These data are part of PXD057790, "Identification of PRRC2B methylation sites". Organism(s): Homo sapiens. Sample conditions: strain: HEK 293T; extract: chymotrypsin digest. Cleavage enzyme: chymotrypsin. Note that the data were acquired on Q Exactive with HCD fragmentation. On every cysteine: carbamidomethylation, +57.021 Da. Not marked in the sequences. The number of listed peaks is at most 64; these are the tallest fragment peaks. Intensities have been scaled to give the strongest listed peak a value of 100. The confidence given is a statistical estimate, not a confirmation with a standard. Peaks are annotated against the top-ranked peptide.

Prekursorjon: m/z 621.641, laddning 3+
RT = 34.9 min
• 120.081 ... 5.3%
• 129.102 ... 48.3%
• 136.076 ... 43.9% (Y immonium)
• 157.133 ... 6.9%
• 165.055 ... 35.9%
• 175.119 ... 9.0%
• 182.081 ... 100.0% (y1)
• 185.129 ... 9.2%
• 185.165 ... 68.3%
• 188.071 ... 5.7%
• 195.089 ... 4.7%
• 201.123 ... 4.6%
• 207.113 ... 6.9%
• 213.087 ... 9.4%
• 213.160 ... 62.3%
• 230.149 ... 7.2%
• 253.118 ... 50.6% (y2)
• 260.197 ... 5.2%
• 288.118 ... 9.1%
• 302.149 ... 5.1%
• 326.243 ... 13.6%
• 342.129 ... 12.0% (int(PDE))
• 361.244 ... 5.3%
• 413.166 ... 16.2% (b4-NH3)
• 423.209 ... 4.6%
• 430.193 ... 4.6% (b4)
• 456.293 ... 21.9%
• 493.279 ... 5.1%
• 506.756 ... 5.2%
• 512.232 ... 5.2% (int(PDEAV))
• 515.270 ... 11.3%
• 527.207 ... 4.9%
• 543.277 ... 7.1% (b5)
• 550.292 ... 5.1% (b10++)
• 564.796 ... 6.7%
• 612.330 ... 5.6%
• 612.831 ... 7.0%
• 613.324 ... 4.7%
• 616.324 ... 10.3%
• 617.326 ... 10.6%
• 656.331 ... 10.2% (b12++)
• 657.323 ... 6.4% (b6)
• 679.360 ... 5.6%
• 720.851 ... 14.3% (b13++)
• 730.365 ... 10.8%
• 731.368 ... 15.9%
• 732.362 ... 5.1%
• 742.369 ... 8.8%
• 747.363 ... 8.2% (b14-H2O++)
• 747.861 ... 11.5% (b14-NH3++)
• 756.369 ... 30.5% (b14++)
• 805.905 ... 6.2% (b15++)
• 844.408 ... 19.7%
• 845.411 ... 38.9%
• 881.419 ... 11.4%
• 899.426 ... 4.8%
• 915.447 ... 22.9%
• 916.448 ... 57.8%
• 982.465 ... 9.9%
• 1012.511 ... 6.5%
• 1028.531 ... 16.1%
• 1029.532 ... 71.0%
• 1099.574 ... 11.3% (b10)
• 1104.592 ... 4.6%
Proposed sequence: N(deam)GKELNKSINPDEAVAY, high, 90%
Share of listed intensity explained: 32%
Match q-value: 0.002